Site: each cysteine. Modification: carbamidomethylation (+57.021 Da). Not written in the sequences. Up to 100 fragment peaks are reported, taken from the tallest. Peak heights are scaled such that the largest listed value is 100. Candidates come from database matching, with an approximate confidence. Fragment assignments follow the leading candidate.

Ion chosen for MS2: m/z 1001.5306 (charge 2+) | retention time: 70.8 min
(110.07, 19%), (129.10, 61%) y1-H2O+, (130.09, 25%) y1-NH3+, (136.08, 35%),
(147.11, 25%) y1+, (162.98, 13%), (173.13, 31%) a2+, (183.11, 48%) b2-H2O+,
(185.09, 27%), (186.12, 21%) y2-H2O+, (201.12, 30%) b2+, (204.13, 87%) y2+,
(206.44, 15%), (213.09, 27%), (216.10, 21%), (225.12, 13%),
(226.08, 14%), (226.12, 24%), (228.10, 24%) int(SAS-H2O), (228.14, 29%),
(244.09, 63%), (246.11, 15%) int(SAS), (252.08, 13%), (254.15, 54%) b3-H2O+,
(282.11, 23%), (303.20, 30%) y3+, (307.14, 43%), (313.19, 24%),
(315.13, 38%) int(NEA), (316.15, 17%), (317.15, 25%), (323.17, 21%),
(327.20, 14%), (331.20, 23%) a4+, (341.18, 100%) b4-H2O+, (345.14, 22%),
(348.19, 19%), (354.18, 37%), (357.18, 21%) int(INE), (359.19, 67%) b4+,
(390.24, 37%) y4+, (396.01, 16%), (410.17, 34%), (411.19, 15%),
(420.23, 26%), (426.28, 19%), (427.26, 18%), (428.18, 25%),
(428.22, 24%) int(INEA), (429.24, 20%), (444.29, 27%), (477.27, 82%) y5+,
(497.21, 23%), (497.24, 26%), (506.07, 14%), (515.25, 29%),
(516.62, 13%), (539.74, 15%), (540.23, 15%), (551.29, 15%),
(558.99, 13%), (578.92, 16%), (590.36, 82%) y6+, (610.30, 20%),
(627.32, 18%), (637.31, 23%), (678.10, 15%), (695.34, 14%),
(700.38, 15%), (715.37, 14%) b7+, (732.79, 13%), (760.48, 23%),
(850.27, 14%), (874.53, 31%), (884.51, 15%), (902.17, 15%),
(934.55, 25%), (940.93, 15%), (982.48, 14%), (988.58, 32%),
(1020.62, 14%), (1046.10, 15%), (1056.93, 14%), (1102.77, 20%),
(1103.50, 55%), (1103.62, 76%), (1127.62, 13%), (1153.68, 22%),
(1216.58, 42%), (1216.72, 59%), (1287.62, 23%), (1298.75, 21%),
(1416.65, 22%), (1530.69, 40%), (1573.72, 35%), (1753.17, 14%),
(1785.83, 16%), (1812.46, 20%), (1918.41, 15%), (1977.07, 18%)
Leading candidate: LSASINEALNNN[Deamidated]GILSSVGK (confidence 55%); else LSASINEALNN[Deamidated]NGILSSVGK (confidence 10%); else LSASINEALN[Deamidated]NNGILSSVGK (confidence 10%); else LSASIN[Deamidated]EALNNNGILSSVGK (confidence 5%); else anything else (confidence 20%)

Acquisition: organism=Homo sapiens. Precursor fragmentation: HCD.